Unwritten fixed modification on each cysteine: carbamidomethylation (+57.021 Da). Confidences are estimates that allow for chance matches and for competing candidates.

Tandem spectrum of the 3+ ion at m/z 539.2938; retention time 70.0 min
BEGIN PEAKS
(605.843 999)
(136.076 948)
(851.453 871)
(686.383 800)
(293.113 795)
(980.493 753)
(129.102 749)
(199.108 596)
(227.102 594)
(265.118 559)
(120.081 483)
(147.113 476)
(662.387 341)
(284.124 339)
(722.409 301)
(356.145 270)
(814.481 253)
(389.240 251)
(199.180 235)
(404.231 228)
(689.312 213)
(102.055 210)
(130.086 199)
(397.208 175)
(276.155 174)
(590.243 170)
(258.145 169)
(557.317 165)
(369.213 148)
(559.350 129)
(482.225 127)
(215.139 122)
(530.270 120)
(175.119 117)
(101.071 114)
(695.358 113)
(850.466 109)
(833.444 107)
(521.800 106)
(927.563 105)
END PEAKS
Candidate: YELPADIKPEALTR
Estimated confidence: 99%
Formula: C73H118N18O23 | Calculated monoisotopic mass: 1614.8617 Da | Precursor mass error: -1.3 ppm | Share of listed intensity explained: 46% | Cleavages seen: 8 of 13 | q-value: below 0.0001
Peak assignments: 605.843: y11²⁺, 136.076: Y immonium, 686.383: y6, 293.113: b2, 265.118: a2, 662.387: y12²⁺, 284.124: internal PAD, 814.481: y7, 404.231: y11³⁺, 689.312: b6, 102.055: E immonium, 397.208: internal LPAD, 557.317: y10²⁺, 175.119: y1, 521.800: y9²⁺, 927.563: y8

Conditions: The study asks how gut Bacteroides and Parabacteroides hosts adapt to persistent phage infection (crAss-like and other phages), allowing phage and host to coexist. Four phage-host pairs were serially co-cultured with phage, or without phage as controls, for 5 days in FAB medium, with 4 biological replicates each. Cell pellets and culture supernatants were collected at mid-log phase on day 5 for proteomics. Protein cleavage by trypsin. The fragmentation method was HCD, and the measurements were made on Orbitrap Exploris 480.